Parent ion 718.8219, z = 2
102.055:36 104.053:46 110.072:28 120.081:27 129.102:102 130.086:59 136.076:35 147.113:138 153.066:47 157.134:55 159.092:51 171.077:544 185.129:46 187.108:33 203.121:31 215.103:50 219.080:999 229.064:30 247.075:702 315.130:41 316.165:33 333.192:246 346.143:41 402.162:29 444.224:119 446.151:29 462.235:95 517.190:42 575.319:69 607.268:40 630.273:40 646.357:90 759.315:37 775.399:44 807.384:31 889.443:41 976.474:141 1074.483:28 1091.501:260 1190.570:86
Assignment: DMVDSNEALEWK (very strong)
Modifications: none | Molecular formula: C61H93N15O23S | Theoretical neutral mass: 1435.6289 Da | Matched intensity: 81% | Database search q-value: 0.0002 | Neutral mass: 1435.629 Da
Explained peaks: a2+ (219.08), b2+ (247.08), y9+ (1091.50), y2+ (333.19), y8+ (976.47), y1+ (147.11), y3-H2O+ (444.22), y1-H2O+ (129.10), y3+ (462.24), y5+ (646.36), y10+ (1190.57), y4+ (575.32), y1-NH3+ (130.09), internal AL-CO (157.13), immonium W (159.09), internal VD (215.10), internal AL (185.13), immonium M (104.05), y6+ (775.40), y7+ (889.44), b3+ (346.14), internal NEA (315.13), immonium E (102.06), y2-NH3+ (316.17), internal VD-CO (187.11), b2-H2O+ (229.06), internal DSNE (446.15), internal SNEA (402.16), y9-NH3+ (1074.48)

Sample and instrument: Protein cleavage by trypsin. MS instrument: Q Exactive.